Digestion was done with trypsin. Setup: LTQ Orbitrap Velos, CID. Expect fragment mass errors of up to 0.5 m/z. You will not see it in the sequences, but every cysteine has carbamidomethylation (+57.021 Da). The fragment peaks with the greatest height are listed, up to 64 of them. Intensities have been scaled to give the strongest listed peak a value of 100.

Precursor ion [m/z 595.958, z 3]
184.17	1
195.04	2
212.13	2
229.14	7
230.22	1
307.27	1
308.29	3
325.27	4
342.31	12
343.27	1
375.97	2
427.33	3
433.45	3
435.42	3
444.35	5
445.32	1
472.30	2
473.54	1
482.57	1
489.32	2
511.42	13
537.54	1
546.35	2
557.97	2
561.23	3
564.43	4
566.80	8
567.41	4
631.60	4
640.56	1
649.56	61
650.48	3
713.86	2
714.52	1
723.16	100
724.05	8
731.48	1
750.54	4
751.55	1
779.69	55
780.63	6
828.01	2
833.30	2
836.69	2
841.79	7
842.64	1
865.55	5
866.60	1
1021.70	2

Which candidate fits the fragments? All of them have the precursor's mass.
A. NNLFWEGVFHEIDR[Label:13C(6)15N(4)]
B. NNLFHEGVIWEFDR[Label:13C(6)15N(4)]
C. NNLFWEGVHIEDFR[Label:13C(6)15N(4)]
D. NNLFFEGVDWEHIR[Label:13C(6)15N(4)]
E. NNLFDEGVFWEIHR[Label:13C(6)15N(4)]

Answer: D
The number of matched b and y ions is 7 for A, 7 for B, 7 for C, 16 for D and 11 for E.

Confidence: almost certain, 99%
Ions assigned: b2-NH3 (212.13) | b2 (229.14) | b3-NH3 (325.27) | b3 (342.31) | y3 (435.42) | b4 (489.32) | y8++ (511.42) | y4 (564.43) | y9-H2O++ (566.80) | y10++ (649.56) | y11++ (723.16) | y5 (750.54) | y5 iso1 (751.55) | y12++ (779.69) | y6 (865.55) | y6 iso1 (866.60)